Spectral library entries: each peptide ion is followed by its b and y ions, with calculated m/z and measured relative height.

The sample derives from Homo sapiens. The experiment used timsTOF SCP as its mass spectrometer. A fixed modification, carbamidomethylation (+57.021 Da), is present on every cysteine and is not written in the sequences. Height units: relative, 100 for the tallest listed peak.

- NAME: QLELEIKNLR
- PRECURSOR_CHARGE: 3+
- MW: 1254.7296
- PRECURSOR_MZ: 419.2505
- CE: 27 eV
(265.674, 47) y4^2+
(288.203, 47) y2
(322.216, 67) y5^2+
(386.737, 48) y6^2+
(402.246, 100) y3
(443.279, 49) y7^2+
(507.801, 38) y8^2+
(530.341, 89) y4
(541.316, 24) b9^2+
(564.343, 47) y9^2+
(643.425, 38) y5
(772.468, 49) y6
(885.552, 25) y7

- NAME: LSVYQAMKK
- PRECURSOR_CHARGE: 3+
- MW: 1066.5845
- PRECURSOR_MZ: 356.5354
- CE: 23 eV
(275.208, 100) y2
(406.248, 53) y3
(477.285, 61) y4
(477.758, 76) y8^2+
(605.344, 23) y5
(768.407, 57) y6

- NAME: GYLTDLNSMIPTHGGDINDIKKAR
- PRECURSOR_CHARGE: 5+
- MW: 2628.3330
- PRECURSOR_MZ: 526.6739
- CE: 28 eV
(246.156, 98) y2
(334.176, 19) b3
(374.251, 81) y3
(422.754, 90) y7^2+
(435.224, 11) b4
(479.296, 70) y8^2+
(502.346, 70) y4
(536.809, 33) y9^2+
(550.251, 58) b5
(593.831, 59) y11^2+
(615.430, 35) y5
(663.335, 76) b6
(761.410, 79) y14^2+
(777.378, 59) b7
(844.500, 69) y7
(864.410, 44) b8
(893.427, 10) b17^2+
(957.584, 21) y8
(1186.654, 100) y11

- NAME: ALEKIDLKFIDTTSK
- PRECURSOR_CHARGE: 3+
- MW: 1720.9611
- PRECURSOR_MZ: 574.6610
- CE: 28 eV
(314.171, 16) b3
(335.193, 84) y3
(406.213, 50) y7^2+
(436.240, 32) y4
(442.266, 24) b4
(456.282, 66) b8^2+
(470.261, 62) y8^2+
(526.803, 46) y9^2+
(529.816, 50) b9^2+
(551.267, 46) y5
(555.350, 12) b5
(584.316, 44) y10^2+
(640.858, 43) y11^2+
(664.351, 57) y6
(670.377, 100) b6
(704.906, 75) y12^2+
(769.427, 26) y13^2+
(783.461, 29) b7
(811.420, 42) y7
(825.969, 58) y14^2+

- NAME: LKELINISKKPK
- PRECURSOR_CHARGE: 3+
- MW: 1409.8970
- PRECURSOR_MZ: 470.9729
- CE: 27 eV
(244.166, 49) y2
(294.197, 18) y5^2+
(356.224, 28) b6^2+
(371.229, 45) b3
(372.261, 78) y3
(407.761, 62) y7^2+
(456.282, 28) b8^2+
(464.303, 100) y8^2+
(484.313, 26) b4
(500.355, 52) y4
(520.845, 46) y9^2+
(584.377, 32) b10^2+
(585.366, 88) y10^2+
(587.388, 60) y5
(597.397, 25) b5
(649.414, 90) y11^2+
(700.472, 41) y6
(711.440, 46) b6
(814.515, 44) y7
(927.599, 6) y8

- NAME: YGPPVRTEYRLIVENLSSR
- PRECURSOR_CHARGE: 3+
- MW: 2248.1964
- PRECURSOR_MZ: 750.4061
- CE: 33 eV
(349.183, 67) y3
(462.267, 36) y4
(514.266, 8) b5
(576.310, 100) y5
(610.315, 73) b10^2+
(675.380, 52) y11^2+
(705.353, 36) y6
(790.426, 49) y13^2+
(804.421, 89) y7
(900.457, 42) b8
(917.505, 21) y8
(1030.589, 26) y9

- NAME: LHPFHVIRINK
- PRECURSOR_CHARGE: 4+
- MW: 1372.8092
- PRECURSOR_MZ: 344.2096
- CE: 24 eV
(251.150, 58) b2
(374.240, 25) y3
(440.280, 100) y7^2+
(530.341, 35) y4
(643.425, 34) y5
(742.493, 99) y6
(879.552, 72) y7

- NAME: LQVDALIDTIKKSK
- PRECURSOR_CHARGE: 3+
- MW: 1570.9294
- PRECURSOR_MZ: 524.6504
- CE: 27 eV
(242.150, 100) b2
(466.792, 64) y8^2+
(490.335, 20) y4
(523.334, 57) y9^2+
(527.282, 60) b5
(558.853, 62) y10^2+
(616.366, 81) y11^2+
(640.366, 74) b6
(665.901, 71) y12^2+
(704.466, 28) y6
(729.930, 68) y13^2+
(932.578, 11) y8

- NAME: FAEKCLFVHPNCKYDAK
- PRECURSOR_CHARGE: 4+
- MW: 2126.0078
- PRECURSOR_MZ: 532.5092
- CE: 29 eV
(218.150, 78) y2
(333.177, 84) y3
(348.155, 91) b3
(496.240, 99) y4
(498.234, 57) y8^2+
(498.255, 66) b8^2+
(566.764, 95) y9^2+
(566.784, 82) b9^2+
(615.310, 53) b10^2+
(616.298, 68) y10^2+
(624.335, 27) y5
(636.281, 91) b5
(689.832, 31) y11^2+
(746.374, 64) y12^2+
(749.365, 12) b6
(752.347, 100) b12^2+
(784.366, 69) y6
(826.390, 51) y13^2+
(898.409, 78) y7
(995.461, 28) y8

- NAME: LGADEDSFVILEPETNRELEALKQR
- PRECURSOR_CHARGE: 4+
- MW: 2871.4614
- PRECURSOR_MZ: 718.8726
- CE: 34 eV
(357.177, 28) b4
(429.264, 12) y7^2+
(431.272, 19) y3
(544.357, 14) y4
(571.836, 21) y9^2+
(601.246, 16) b6
(615.394, 17) y5
(628.857, 26) y10^2+
(679.381, 32) y11^2+
(688.278, 18) b7
(744.436, 3) y6
(792.429, 100) y13^2+
(835.347, 10) b8
(856.950, 26) y14^2+
(857.520, 18) y7
(913.492, 19) y15^2+
(934.415, 51) b9
(970.034, 17) y16^2+
(986.563, 15) y8
(1019.568, 20) y17^2+
(1047.499, 10) b10
(1160.583, 3) b11